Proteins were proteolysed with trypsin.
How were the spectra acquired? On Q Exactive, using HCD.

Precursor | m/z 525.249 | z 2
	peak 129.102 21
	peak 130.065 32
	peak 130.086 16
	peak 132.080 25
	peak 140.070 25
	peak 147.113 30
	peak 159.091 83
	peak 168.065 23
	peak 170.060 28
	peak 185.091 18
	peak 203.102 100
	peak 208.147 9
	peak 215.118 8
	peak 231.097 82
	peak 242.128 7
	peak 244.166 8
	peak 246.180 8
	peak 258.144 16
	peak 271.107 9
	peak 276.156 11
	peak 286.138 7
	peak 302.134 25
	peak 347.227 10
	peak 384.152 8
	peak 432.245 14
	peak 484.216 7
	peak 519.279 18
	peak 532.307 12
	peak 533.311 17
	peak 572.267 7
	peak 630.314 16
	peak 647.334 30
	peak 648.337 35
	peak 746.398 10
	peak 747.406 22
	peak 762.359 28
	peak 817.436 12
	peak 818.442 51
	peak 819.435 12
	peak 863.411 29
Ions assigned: y1-18 at 129.10; y1-17 at 130.09; y1 at 147.11; imm. W at 159.09; y2-18 at 258.14; y2 at 276.16; int GVE at 286.14; y4 at 432.25; y5 at 519.28; y6-17 at 630.31; y6 at 647.33; y7 at 762.36; y8 at 863.41
Match: WTDQSGVEK, 99%
Chemical formula: C45H68N12O17
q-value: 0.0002
Observed mass: 1048.483 Da
Order not fixed by the main ion series: G6-V7